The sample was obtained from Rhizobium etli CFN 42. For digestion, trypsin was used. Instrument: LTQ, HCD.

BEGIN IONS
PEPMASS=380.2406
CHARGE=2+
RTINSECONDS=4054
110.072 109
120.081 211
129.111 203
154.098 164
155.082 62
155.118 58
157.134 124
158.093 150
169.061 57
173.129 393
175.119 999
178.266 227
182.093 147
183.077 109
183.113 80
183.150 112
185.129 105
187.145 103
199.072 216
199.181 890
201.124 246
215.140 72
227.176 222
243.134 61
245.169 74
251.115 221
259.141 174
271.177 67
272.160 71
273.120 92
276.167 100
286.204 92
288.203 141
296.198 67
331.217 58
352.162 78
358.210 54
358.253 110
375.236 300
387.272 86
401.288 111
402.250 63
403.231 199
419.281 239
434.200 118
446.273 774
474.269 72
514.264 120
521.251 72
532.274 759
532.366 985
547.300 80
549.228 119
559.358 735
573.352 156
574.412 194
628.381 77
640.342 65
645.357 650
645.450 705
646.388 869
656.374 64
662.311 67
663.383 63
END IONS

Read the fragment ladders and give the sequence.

At charge 2+, a precursor m/z of 380.2406 gives a neutral mass of 758.467 Da.

Series: y; read from: C-terminus; start: water plus a proton (19.018):
y1 175.119: +156.101 = R
y2 276.167: +101.048 = T
y3 375.236: +99.069 = V
y4 446.273: +71.037 = A
y5 559.358: +113.085 = L/I
y6 646.388: +87.030 = S
Last y ion to MH+: 113.09 = L/I

The match is LSLAVTR (calculated mass 758.465 Da). The steps do not tell L from I, so the letters chosen there are not shown by the ladders.

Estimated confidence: confident
Annotated peaks: y1 (175.119), y2 (276.167), y3 (375.236), y4 (446.273), y5 (559.358), y6 (646.388), b2 (201.124), y1-NH3 (158.093), y2-NH3 (259.141), y3-NH3 (358.210), y5-H2O++ (271.177), y6-H2O (628.381), b2-H2O (183.113), b3-H2O (296.198), a2 (173.129), internal SLA (272.160)